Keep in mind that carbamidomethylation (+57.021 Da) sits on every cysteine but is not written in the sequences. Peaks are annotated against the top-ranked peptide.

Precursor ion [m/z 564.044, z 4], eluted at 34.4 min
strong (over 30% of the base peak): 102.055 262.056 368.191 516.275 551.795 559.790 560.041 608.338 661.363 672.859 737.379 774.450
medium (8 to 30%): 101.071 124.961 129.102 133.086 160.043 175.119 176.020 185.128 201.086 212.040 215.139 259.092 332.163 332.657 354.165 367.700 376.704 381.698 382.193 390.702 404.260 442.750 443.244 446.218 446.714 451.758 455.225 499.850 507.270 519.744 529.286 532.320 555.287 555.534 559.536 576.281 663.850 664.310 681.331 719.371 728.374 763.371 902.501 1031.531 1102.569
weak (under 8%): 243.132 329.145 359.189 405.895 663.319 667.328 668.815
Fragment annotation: 175.119 is y1 | 404.260 is y3 | 532.320 is y4 | 661.363 is y5 | 774.450 is y6 | 902.501 is y7 | 451.758 is y7^2+ | 516.275 is y8^2+ | 1102.569 is y9 | 551.795 is y9^2+ | 608.338 is y10^2+ | 405.895 is y10^3+ | 672.859 is y11^2+ | 737.379 is y12^2+ | 681.331 is b6 | 390.702 is b7^2+ | 455.225 is b8^2+ | 519.744 is b9^2+ | 576.281 is b10^2+ | 442.750 is y7-18^2+ | 443.244 is y7-17^2+ | 507.270 is y8-18^2+ | 663.850 is y11-18^2+ | 728.374 is y12-18^2+ | 663.319 is b6-18 | 664.310 is b6-17 | 332.163 is b6-18^2+ | 332.657 is b6-17^2+ | 763.371 is b7-17 | 381.698 is b7-18^2+ | 382.193 is b7-17^2+ | 446.218 is b8-18^2+ | 446.714 is b8-17^2+ | 667.328 is b12-18^2+ | 101.071 is a1 | 559.536 is precursor-18^4+ | 559.790 is precursor-17^4+ | 185.128 is int. LA | 201.086 is int. Q(deam)A | 215.139 is int. EL-28 | 243.132 is int. EL | 259.092 is int. EE | 329.145 is int. AEQ | 102.055 is immonium E | 560.041 is precursor-17^4+ isotope
ID: QKHSQ(deam)AVEELAEQLEQTKR (confidence 0.75) / Q(deam)KHSQAVEELAEQLEQTKR (confidence 0.25)
Source protein: Myosin-9 (MYH9, P35579)
Species: Homo sapiens
Neutral mass: 2252.147 Da

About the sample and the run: This one is from Homo sapiens. Conditions of this sample: strain: HUVEC; material: endothelial cell lysate immunoprecipitate; genotype: p130Cas 15F mutant overexpression; treatment: VEGF; time: 60 min; extract: p130Cas IP; method: nanoLC-MS/MS Q Exactive, label-free DDA. Digestion: trypsin. The spectra were recorded with HCD fragmentation.